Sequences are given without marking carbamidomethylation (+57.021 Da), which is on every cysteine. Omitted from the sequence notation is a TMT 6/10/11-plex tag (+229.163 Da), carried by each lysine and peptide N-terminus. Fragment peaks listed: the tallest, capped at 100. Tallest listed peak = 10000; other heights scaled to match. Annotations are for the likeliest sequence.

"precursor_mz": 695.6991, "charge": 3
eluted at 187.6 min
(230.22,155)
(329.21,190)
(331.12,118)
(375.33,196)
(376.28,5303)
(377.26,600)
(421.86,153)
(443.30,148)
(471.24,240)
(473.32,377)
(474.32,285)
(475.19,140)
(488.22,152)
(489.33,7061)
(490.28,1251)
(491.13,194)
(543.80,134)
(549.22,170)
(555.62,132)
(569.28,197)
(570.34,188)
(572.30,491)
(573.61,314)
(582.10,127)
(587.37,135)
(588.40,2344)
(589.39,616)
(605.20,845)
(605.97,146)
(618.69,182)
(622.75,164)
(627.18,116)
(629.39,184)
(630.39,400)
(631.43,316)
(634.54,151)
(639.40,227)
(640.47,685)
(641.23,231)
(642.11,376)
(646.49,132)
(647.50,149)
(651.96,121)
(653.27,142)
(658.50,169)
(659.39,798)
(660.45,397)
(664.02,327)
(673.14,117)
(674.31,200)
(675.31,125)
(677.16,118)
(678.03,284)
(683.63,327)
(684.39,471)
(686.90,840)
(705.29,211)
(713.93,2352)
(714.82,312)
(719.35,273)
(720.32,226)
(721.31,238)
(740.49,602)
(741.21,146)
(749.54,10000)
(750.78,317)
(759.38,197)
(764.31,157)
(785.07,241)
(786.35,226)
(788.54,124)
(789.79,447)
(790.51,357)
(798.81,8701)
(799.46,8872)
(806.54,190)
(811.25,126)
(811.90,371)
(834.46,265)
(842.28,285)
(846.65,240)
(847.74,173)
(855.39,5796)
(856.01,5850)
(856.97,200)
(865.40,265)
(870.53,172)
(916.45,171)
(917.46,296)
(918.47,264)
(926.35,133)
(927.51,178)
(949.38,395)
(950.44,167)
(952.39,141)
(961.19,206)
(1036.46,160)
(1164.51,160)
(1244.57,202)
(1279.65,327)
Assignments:
749.54 b11++
798.81 b12++
489.33 y2
855.39 b13++
376.28 y1
713.93 b10++
588.40 y3
490.28 y2 isotope
659.39 y4
589.39 y3 isotope
377.26 y1 isotope
572.30 b3
660.45 y4 isotope
949.38 b6
1279.65 b9
719.35 b4
834.46 b5
950.44 b6 isotope
Leading candidate: NVEFDDSQDFAVLK
Reliability: 99%
Mods: only the fixed ones
Precursor mass error: -3.7 ppm
Bond coverage: 9 of 13
Protein match: Carbonic anhydrase 2 (Ca2, P27139)
Location: 67-80
Protein's organism: Rattus norvegicus
Observed mass: 2084.075 Da
Cleavage: one end was not made by the enzyme
Order not shown by the fragments: N1-E3, S7-D9

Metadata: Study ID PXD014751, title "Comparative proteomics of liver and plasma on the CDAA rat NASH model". Species sampled: Rattus norvegicus. Recorded for this sample: strain: Han Wistar (RjHan:WI); time: 12 weeks on diet; diet: CDAA and CSAA animals mixed in one TMT plex. Enzyme: trypsin. Acquired on Orbitrap Fusion Lumos with CID. Low-resolution MS/MS; allow 0.5 m/z on fragment masses.